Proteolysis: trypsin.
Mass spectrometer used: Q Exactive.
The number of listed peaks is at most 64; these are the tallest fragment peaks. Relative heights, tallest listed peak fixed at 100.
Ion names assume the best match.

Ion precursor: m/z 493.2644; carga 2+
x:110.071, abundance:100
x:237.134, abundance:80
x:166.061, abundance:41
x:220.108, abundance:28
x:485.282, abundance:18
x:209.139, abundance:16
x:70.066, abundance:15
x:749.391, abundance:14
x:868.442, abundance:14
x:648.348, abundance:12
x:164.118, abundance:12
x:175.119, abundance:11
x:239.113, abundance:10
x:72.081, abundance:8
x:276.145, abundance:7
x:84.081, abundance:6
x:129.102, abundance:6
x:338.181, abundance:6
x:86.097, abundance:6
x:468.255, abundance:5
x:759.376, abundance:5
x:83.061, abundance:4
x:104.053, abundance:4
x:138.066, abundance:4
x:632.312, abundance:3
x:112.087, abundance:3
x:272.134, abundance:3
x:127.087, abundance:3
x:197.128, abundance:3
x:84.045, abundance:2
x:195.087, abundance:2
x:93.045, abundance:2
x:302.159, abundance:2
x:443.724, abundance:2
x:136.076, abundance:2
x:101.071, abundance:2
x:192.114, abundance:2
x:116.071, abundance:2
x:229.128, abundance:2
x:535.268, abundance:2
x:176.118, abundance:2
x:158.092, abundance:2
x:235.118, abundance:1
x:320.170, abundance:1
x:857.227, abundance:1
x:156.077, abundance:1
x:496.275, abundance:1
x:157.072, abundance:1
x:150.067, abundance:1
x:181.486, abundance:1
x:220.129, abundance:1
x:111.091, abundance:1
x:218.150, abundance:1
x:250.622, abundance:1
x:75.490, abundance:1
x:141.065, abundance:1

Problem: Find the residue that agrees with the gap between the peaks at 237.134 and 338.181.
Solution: The gap comes to 101.047. The residue that fits is threonine (T), residue mass 101.048.

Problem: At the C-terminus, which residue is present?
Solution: Residue: arginine (R).

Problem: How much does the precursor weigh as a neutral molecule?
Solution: Evaluating 2 × (m/z − 1.00728) gives 984.514 Da.

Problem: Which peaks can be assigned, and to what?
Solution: {"110.07": "imm H", "237.13": "b2", "485.28": "y4", "209.14": "a2", "70.07": "imm P", "749.39": "y6", "868.44": "y7-H2O", "648.35": "y5", "175.12": "y1", "239.11": "internal-HT", "72.08": "imm V", "338.18": "b3", "468.26": "y4-NH3", "112.09": "imm R-NH3", "272.13": "y2-NH3", "197.13": "internal-PV", "136.08": "imm Y", "158.09": "y1-NH3", "320.17": "b3-H2O"}

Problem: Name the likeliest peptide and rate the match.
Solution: VHTYPVNR [almost certain, 99%]

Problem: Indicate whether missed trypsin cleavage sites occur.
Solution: The peptide contains none.

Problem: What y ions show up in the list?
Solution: y1, y4, y5 and y6.

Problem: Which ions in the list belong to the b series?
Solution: b2 and b3.